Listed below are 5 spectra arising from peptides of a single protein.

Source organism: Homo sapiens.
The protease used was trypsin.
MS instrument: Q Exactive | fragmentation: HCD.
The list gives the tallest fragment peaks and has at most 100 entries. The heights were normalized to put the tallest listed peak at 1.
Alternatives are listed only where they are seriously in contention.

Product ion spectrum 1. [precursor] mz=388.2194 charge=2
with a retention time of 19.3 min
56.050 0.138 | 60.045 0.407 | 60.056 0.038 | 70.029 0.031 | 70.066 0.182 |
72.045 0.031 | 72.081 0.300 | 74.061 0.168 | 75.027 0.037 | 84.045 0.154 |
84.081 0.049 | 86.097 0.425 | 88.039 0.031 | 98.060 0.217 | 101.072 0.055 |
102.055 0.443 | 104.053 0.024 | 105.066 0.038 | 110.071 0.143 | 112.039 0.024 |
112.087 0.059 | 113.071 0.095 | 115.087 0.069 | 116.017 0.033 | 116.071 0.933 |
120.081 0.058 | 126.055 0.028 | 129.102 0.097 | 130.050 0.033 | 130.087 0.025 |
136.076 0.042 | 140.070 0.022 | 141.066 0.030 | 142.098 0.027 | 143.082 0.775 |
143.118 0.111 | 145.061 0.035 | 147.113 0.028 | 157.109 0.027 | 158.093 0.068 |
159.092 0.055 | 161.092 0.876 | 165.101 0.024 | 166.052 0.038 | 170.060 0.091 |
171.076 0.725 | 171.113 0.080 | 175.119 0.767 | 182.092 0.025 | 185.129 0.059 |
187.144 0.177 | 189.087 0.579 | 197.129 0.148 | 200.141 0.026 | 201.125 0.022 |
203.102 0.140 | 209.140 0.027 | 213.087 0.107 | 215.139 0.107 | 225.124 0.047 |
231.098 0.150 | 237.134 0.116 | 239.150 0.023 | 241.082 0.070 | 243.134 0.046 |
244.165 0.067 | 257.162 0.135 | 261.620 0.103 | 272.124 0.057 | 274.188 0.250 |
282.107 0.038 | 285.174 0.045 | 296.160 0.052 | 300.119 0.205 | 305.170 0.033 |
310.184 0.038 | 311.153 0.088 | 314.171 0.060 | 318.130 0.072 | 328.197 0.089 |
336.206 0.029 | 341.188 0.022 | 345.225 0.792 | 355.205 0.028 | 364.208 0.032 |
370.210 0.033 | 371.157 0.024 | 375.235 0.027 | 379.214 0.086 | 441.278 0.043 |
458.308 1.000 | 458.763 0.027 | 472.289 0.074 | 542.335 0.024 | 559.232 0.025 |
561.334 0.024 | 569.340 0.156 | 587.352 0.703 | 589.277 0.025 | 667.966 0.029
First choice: STELAVR 98%
Ions assigned: [(458.308, "y4"), (161.092, "a2"), (345.225, "y3"), (175.119, "y1"), (171.076, "b2-18"), (587.352, "y5"), (189.087, "b2"), (102.055, "E immonium"), (86.097, "L/I immonium"), (60.045, "a1"), (72.081, "V immonium"), (274.188, "y2"), (300.119, "b3-18"), (74.061, "T immonium"), (569.340, "y5-18"), (84.045, "E-18 immonium"), (231.098, "int. TE"), (203.102, "int. TE-28"), (257.162, "y2-17"), (143.118, "int. AV-28"), (215.139, "int. EL-28"), (213.087, "int. TE-18"), (328.197, "y3-17"), (379.214, "parent-18^2"), (171.113, "int. AV"), (318.130, "b3"), (158.093, "y1-17"), (314.171, "int. ELA"), (112.087, "R-17 immonium"), (185.129, "int. LA"), (296.160, "int. ELA-18"), (225.124, "int. EL-18"), (243.134, "int. EL"), (285.174, "y5-18^2"), (441.278, "y4-17"), (157.109, "y1-18")]

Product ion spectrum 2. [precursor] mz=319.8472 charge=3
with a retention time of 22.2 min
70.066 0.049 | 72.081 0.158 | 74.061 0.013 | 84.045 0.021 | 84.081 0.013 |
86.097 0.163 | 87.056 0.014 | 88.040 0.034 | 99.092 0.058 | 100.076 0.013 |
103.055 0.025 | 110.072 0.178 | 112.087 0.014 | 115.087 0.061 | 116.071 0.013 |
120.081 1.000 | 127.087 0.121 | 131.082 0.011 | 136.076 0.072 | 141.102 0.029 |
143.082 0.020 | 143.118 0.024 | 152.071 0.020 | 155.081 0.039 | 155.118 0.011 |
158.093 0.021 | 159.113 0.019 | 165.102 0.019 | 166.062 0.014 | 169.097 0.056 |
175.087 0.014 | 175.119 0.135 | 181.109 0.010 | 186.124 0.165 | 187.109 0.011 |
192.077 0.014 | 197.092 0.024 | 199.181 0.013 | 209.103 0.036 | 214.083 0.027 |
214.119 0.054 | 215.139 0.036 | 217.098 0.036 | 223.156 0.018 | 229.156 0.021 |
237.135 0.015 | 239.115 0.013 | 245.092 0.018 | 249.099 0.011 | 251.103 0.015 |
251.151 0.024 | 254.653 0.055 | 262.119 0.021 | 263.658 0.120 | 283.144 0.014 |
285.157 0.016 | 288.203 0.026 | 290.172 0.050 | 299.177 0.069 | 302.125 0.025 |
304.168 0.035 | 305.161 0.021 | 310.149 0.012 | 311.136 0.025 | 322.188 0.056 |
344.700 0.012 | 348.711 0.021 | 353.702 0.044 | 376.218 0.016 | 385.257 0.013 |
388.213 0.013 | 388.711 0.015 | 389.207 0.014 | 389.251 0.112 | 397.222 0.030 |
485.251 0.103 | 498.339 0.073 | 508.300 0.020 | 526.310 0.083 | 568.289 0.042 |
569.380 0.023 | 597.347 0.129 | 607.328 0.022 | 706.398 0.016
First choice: FNVAHTLR 99%
Ions assigned: [(120.081, "F immonium"), (110.072, "H immonium"), (186.124, "y3-18^2"), (86.097, "L/I immonium"), (72.081, "V immonium"), (175.119, "y1"), (597.347, "y5"), (263.658, "y4^2"), (389.251, "y3"), (526.310, "y4"), (299.177, "y5^2"), (254.653, "y4-18^2"), (214.119, "int. NV"), (290.172, "y5-18^2"), (215.139, "int. TL"), (209.103, "int. AH"), (397.222, "y7-17^2"), (288.203, "y2"), (348.711, "y6^2"), (158.093, "y1-17"), (262.119, "b2"), (508.300, "y4-18"), (245.092, "b2-17"), (285.157, "int. NVA"), (112.087, "R-17 immonium"), (87.056, "N immonium"), (239.115, "int. HT"), (74.061, "T immonium"), (310.149, "int. AHT"), (181.109, "int. AH-28")]

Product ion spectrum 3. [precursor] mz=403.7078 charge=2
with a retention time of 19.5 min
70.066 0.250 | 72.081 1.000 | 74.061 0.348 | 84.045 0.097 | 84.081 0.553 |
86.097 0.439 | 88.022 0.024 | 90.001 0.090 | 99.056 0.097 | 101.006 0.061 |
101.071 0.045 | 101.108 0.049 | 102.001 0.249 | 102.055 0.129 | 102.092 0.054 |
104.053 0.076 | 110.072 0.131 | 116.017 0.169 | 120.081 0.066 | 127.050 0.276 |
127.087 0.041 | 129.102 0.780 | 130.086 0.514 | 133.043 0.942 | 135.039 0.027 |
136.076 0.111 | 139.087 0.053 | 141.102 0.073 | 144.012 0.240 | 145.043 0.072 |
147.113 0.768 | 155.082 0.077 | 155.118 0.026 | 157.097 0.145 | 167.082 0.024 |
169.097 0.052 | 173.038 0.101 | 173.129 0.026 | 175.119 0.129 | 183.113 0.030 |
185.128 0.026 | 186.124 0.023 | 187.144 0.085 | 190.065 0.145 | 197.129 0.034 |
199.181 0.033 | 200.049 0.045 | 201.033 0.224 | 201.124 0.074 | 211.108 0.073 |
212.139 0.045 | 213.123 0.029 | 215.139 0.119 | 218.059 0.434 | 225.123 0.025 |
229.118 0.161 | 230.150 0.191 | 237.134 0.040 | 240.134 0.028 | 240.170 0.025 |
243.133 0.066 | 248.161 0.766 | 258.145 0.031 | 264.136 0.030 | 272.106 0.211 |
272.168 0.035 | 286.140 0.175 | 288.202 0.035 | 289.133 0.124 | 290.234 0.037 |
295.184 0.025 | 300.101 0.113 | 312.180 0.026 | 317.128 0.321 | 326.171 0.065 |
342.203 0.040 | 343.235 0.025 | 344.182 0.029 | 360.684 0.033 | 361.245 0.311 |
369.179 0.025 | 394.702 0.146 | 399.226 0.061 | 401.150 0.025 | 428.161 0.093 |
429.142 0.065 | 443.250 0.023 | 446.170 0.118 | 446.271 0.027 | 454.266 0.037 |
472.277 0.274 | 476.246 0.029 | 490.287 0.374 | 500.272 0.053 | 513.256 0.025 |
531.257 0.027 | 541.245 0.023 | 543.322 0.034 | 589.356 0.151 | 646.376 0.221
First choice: C(cam)GVELTK 99%
Ions assigned: [(72.081, "V immonium"), (133.043, "a1"), (129.102, "y1-18"), (147.113, "y1"), (248.161, "y2"), (84.081, "K-17 immonium"), (130.086, "y1-17"), (86.097, "L/I immonium"), (218.059, "b2"), (490.287, "y4"), (74.061, "T immonium"), (317.128, "b3"), (361.245, "y3"), (472.277, "y4-18"), (646.376, "y6"), (230.150, "y2-18"), (286.140, "int. GVE"), (229.118, "int. VE"), (589.356, "y5"), (394.702, "parent-18^2"), (190.065, "a2"), (157.097, "int. GV"), (102.055, "E immonium"), (289.133, "a3"), (215.139, "int. LT"), (446.170, "b4"), (84.045, "E-18 immonium"), (428.161, "b4-18"), (187.144, "int. LT-28"), (201.124, "int. VE-28"), (211.108, "int. VE-18"), (243.133, "int. EL"), (326.171, "int. ELT-18"), (399.226, "int. GVEL"), (101.108, "K immonium"), (200.049, "b2-18"), (342.203, "int. VEL"), (237.134, "y4-17^2"), (197.129, "int. LT-18"), (344.182, "int. ELT"), (225.123, "int. EL-18"), (343.235, "y3-18"), (295.184, "y5^2"), (541.245, "b5-18"), (443.250, "int. VELT")]

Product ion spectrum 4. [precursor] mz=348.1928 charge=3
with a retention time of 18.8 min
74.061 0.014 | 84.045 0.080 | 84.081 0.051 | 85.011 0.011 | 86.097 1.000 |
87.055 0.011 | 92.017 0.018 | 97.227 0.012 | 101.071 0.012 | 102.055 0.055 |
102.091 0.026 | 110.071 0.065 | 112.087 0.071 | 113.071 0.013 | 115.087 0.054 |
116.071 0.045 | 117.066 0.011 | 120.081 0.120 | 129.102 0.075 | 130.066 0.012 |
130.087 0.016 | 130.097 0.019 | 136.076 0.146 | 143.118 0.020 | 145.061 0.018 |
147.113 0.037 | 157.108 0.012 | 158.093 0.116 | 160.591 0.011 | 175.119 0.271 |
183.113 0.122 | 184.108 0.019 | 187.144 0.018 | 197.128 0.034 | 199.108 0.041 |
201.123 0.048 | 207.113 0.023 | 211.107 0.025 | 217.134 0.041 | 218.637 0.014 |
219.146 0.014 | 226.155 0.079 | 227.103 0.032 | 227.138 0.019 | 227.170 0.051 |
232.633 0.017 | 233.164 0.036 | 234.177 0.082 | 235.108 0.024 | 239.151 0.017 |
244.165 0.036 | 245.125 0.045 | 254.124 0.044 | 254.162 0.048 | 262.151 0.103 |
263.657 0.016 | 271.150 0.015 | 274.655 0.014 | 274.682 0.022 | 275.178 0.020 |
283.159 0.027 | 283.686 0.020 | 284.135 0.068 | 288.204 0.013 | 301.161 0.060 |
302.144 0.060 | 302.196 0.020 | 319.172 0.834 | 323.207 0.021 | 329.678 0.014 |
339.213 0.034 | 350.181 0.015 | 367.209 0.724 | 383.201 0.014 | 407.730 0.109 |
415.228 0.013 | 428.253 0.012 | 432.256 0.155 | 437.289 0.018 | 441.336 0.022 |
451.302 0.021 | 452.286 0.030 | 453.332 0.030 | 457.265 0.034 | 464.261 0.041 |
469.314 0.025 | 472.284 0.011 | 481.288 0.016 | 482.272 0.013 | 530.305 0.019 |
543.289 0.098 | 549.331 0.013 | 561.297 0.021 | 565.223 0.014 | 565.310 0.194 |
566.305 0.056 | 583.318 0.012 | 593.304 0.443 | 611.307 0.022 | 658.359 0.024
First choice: EVRPELGSR 99%
Ions assigned: [(86.097, "L/I immonium"), (319.172, "y3"), (367.209, "b3-18"), (593.304, "b5-18"), (175.119, "y1"), (432.256, "y4"), (158.093, "y1-17"), (407.730, "y7^2"), (262.151, "y2"), (543.289, "y5-18"), (84.045, "E-18 immonium"), (112.087, "R-17 immonium"), (302.144, "y3-17"), (301.161, "y3-18"), (102.055, "a1"), (254.162, "int. RP"), (201.123, "a2"), (245.125, "y2-17"), (464.261, "b4-18"), (199.108, "int. PE-28"), (457.265, "y8^2"), (227.103, "int. PE"), (211.107, "b2-18"), (658.359, "y6"), (611.307, "b5"), (561.297, "y5"), (184.108, "b3-18^2"), (145.061, "int. GS"), (232.633, "b4-18^2"), (383.201, "int. RPE"), (329.678, "y6^2"), (482.272, "b4"), (415.228, "y4-17"), (583.318, "a5"), (157.108, "y1-18"), (117.066, "int. GS-28")]

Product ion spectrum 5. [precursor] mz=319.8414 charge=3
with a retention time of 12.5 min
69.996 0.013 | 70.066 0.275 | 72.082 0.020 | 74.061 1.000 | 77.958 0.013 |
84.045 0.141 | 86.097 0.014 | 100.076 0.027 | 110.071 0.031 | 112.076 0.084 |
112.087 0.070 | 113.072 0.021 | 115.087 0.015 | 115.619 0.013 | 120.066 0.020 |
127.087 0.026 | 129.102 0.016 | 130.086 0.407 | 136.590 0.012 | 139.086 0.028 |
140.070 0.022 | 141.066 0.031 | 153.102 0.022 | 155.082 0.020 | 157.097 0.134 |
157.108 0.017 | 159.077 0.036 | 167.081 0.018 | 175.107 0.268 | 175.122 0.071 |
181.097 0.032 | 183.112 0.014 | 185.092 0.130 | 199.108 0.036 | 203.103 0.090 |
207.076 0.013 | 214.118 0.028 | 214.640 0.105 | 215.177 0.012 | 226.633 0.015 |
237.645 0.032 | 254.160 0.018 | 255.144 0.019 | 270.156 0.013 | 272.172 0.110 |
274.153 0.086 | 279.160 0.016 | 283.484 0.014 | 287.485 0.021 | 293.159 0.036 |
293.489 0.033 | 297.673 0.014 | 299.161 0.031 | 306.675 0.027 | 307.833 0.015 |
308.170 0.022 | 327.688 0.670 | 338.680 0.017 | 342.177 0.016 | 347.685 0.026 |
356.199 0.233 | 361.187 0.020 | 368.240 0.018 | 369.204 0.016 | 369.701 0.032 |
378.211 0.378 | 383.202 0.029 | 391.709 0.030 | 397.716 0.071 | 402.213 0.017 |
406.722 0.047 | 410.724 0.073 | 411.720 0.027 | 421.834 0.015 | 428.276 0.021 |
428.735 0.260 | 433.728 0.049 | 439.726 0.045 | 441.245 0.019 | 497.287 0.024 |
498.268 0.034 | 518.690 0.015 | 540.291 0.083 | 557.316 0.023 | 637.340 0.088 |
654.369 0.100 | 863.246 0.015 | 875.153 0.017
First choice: TTTPERPR 99%
Ions assigned: [(74.061, "a1"), (327.688, "y5^2"), (378.211, "y6^2"), (70.066, "P immonium"), (175.107, "a2"), (428.735, "y7^2"), (84.045, "E-18 immonium"), (185.092, "b2-18"), (272.172, "y2"), (214.640, "y3^2"), (654.369, "y5"), (203.103, "b2"), (637.340, "y5-17"), (540.291, "y4-17"), (175.122, "y1"), (112.087, "R-17 immonium"), (199.108, "int. TP"), (181.097, "int. TP-18"), (369.701, "y6-17^2"), (383.202, "b7-18^2"), (557.316, "y4"), (428.276, "y3"), (255.144, "y2-17"), (254.160, "y2-18"), (157.108, "y1-18"), (369.204, "y6-18^2"), (279.160, "y4^2"), (270.156, "y4-18^2"), (136.590, "y2^2")]

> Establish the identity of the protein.
Multifunctional protein CAD (CAD, P27708).